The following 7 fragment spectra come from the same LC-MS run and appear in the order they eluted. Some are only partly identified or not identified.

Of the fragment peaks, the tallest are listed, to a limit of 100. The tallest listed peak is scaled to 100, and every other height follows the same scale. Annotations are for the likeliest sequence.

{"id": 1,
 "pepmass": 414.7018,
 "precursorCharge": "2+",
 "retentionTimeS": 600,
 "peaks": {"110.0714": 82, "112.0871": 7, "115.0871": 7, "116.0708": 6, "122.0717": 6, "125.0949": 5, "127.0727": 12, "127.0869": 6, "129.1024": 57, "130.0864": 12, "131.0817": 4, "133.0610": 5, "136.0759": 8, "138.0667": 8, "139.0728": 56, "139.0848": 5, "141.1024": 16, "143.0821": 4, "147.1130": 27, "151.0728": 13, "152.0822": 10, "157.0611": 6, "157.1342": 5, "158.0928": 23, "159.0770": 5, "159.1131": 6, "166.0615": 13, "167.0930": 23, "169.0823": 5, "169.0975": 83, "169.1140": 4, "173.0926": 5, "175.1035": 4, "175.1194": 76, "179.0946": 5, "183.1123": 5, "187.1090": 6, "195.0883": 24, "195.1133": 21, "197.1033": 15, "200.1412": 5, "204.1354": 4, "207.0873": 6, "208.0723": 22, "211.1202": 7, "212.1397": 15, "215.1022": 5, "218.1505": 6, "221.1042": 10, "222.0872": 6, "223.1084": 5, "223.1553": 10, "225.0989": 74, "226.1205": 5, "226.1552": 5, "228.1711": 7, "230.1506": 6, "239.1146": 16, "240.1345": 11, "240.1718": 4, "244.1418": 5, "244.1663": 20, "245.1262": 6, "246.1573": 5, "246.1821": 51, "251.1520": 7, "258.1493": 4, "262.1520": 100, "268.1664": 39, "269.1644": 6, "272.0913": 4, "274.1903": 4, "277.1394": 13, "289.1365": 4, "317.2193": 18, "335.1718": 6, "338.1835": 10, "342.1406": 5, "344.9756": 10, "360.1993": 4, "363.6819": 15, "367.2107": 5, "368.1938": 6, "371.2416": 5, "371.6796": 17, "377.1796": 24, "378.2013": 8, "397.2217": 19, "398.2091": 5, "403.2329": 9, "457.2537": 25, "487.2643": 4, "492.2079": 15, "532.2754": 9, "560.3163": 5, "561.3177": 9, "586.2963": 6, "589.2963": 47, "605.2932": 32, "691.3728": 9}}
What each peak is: none
Assignment: no confident match

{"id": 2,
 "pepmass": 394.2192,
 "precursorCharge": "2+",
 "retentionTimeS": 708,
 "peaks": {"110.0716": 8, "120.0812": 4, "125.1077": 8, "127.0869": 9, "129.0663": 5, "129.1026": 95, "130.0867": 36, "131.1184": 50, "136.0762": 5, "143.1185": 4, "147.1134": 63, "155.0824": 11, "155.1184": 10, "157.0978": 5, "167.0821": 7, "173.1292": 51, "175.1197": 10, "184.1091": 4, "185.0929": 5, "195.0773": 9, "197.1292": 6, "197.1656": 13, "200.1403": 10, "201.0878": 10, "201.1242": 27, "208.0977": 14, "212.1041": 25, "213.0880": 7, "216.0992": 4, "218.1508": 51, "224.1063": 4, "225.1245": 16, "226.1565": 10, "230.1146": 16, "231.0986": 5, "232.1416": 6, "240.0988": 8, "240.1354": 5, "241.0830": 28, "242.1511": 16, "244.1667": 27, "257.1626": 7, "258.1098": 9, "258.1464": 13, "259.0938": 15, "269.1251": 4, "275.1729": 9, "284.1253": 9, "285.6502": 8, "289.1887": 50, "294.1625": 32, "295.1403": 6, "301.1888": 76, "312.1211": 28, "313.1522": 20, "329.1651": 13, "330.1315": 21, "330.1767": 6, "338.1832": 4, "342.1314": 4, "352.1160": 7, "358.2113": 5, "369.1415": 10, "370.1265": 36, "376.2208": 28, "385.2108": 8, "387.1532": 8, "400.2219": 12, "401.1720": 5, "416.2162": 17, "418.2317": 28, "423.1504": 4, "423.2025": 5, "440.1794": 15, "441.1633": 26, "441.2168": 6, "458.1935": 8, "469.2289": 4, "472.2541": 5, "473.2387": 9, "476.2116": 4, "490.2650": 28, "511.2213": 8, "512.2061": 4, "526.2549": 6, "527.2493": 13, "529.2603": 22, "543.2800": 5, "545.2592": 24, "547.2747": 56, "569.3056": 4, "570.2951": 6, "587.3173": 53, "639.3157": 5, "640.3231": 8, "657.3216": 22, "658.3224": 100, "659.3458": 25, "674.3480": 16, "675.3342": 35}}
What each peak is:
- 147.1134: y1
- 275.1729: y2
- 376.2208: y3
- 490.2650: y4
- 587.3173: y5
- 294.1625: y5(2+)
- 674.3480: y6
- 201.1242: b2
- 129.1026: y1-18
- 130.0867: y1-17
- 257.1626: y2-18
- 258.1464: y2-17
- 358.2113: y3-18
- 472.2541: y4-18
- 473.2387: y4-17
- 569.3056: y5-18
- 570.2951: y5-17
- 285.6502: y5-17(2+)
- 657.3216: y6-17
- 329.1651: y6-17(2+)
- 173.1292: a2
- 295.1403: internal PNT-18
- 313.1522: internal PNT
Assignment: LSPNTQK, 95%
Mods: none; Precursor error: +0.4 ppm; Protein's organism: Drosophila melanogaster

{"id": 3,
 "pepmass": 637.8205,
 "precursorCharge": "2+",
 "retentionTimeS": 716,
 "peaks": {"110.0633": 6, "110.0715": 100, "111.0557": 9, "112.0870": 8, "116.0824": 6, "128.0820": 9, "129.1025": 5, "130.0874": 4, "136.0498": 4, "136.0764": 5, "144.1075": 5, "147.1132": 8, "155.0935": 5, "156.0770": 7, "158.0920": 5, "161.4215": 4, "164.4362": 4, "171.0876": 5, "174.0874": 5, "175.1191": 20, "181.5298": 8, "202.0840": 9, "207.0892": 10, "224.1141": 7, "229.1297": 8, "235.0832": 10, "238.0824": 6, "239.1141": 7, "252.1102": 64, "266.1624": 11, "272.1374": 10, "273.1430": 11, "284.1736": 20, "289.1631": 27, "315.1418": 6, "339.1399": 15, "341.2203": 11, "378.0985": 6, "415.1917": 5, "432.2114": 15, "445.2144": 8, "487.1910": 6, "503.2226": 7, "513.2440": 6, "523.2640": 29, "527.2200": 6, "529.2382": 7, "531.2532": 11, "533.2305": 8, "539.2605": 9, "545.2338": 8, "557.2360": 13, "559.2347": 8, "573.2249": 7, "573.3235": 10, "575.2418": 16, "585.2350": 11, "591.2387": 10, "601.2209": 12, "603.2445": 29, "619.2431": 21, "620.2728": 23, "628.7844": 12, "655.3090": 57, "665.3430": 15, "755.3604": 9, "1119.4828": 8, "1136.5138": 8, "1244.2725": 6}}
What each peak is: none
Assignment: no reliable match

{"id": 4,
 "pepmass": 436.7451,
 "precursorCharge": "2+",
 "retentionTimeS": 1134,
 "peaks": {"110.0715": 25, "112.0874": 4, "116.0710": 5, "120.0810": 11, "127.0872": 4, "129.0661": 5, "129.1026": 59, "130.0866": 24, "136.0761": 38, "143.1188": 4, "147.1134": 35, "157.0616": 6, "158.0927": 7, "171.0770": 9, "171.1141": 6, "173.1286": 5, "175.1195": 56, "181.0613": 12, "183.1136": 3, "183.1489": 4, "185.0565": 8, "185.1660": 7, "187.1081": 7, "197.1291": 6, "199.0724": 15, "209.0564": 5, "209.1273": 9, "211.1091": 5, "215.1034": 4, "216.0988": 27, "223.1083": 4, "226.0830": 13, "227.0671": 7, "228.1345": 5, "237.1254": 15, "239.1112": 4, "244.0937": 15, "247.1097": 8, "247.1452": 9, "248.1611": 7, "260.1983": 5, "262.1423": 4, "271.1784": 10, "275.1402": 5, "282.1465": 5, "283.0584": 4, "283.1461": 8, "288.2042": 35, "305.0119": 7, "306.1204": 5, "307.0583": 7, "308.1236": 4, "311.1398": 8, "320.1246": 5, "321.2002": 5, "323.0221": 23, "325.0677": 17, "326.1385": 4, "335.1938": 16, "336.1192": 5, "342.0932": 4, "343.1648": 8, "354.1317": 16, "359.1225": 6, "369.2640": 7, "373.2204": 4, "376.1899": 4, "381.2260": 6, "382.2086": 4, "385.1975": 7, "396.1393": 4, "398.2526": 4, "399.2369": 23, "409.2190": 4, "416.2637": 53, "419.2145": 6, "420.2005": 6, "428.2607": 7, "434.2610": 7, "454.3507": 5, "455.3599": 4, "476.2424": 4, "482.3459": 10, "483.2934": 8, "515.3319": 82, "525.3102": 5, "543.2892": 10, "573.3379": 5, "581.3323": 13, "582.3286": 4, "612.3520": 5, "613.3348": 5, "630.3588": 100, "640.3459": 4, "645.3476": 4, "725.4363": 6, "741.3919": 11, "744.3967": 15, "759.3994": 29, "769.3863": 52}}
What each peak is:
- 147.1134: y1
- 248.1611: y2
- 335.1938: y3
- 434.2610: y4
- 581.3323: y5
- 744.3967: y6
- 129.1026: y1-18
- 130.0866: y1-17
- 275.1402: b2-17
- 120.0810: imm. F
- 136.0761: imm. Y
Assignment: KYFVSTK, 90%
Mods: none; Precursor error: -5.4 ppm
Probable second peptide in the scan: IEDVVAAR (2+), giving y1 175.1195, y4 416.2637, y5 515.3319, y6 630.3588, y7 759.3994

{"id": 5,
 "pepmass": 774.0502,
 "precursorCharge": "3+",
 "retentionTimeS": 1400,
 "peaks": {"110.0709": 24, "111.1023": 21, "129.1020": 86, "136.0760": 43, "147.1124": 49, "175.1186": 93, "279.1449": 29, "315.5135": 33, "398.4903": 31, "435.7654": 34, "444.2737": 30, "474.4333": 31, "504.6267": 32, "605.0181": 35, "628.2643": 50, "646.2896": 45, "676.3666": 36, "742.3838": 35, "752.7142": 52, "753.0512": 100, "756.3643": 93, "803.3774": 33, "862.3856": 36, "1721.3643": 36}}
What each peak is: none
Assignment: unassigned

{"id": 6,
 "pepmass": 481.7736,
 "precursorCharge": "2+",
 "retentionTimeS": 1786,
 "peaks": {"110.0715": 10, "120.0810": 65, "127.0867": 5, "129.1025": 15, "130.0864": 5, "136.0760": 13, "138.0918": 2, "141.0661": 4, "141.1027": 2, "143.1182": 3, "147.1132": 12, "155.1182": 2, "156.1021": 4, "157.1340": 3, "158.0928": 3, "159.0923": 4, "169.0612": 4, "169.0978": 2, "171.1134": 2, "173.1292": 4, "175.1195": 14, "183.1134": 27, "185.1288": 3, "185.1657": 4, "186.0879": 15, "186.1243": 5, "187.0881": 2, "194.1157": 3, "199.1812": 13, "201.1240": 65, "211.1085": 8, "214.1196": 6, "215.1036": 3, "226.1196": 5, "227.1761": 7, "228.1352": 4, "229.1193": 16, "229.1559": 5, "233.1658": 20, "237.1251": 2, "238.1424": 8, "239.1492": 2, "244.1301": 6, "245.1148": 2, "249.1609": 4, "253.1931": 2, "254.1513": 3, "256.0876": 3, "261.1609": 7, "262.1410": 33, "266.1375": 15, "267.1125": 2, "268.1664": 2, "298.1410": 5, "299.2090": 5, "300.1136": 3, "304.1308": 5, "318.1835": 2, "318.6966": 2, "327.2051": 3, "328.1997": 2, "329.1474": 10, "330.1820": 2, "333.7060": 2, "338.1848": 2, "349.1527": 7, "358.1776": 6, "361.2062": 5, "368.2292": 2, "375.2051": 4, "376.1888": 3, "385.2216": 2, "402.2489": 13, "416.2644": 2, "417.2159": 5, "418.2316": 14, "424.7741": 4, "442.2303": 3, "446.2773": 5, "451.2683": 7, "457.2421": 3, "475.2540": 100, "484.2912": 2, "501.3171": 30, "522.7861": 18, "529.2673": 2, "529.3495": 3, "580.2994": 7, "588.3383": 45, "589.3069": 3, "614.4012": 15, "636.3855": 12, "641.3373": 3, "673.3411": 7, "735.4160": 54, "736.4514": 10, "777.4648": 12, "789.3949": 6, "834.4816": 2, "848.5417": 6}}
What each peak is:
- 175.1195: y1
- 402.2489: y4
- 501.3171: y5
- 614.4012: y6
- 777.4648: y7
- 186.0879: b2
- 349.1527: b3
- 328.1997: y3-17
- 385.2216: y4-17
- 484.2912: y5-17
- 169.0612: b2-17
- 158.0928: a2
- 136.0760: imm. Y
Assignment: ANYIVGGLR, 85%
Mods: none; Precursor error: -1.9 ppm

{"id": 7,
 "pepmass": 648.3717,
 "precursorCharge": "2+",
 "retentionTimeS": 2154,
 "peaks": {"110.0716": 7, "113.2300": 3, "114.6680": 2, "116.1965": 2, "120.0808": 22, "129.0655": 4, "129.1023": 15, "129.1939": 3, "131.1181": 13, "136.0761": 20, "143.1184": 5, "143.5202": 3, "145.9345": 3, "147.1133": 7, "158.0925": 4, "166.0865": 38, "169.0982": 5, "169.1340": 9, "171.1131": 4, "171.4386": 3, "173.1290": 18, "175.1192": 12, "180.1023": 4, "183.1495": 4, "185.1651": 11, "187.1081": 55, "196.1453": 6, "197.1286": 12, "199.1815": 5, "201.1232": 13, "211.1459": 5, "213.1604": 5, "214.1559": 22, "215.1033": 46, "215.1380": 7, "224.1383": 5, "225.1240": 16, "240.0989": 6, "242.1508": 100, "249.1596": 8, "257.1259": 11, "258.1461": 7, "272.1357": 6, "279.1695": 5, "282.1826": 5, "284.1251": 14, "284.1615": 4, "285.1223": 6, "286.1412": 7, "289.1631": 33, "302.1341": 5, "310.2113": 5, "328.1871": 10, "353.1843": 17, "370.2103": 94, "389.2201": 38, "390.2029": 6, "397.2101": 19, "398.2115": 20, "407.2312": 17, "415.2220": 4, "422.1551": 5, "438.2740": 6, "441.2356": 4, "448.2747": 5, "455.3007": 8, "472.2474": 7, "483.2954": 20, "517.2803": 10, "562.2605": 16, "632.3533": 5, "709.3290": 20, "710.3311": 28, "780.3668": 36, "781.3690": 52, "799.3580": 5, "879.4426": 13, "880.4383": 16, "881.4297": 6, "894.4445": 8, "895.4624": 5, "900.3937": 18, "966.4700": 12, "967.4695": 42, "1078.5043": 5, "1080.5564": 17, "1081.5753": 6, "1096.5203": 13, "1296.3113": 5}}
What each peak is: none
Assignment: unknown

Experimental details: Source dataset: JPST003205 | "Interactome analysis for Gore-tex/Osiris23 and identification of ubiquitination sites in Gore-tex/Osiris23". Derived from Drosophila melanogaster. S2 cells transfected with HA- or Flag-tagged Gox; RIPA lysis; immunoprecipitation with antibody magnetic beads; digestion; nanoLC C18 with LTQ-Orbitrap Velos Pro (CID, experiment 1) or Orbitrap Eclipse with Aurora column (HCD, experiments 2-3), data-dependent. Sample conditions: strain: Schneider 2 (S2) cells; material: cultured cells; medium: Sf-900II serum-free medium. Digestion enzyme: trypsin.